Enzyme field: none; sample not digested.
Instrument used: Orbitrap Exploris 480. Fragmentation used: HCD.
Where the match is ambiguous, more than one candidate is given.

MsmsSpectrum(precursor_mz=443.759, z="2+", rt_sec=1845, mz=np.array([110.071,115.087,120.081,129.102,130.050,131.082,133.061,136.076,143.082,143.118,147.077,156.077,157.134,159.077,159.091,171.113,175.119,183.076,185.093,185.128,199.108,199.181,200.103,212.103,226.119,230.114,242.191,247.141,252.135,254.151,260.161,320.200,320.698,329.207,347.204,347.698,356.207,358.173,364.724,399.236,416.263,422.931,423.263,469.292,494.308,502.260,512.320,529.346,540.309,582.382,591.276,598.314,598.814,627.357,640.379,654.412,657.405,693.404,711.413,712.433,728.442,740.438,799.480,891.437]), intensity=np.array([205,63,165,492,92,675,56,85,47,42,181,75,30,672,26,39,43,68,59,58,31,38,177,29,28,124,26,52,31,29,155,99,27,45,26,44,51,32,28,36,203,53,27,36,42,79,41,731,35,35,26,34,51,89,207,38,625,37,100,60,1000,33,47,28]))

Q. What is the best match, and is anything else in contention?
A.
1. SAAQLRIQ 0.99

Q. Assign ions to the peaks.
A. 115.087 (internal AA-CO) | 130.050 (y1-NH3) | 131.082 (a2) | 143.082 (internal AA) | 147.077 (y1) | 159.077 (b2) | 200.103 (internal AQ) | 212.103 (b3-H2O) | 230.114 (b3) | 260.161 (y2) | 329.207 (y5 2+) | 358.173 (b4) | 364.724 (y6 2+) | 399.236 (y3-NH3) | 416.263 (y3) | 469.292 (internal AQLR) | 512.320 (y4-NH3) | 529.346 (y4) | 627.357 (b6) | 640.379 (y5-NH3) | 657.405 (y5) | 711.413 (y6-NH3) | 728.442 (y6) | 740.438 (b7) | 799.480 (y7)

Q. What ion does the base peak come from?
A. The ion observed at m/z 728.442 is y6. It represents the last 6 residues (AQLRIQ), charge 1+.

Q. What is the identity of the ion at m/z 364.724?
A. The peak at m/z 364.724 is the ion y6 2+, which here means the last 6 residues (AQLRIQ), charge 2+.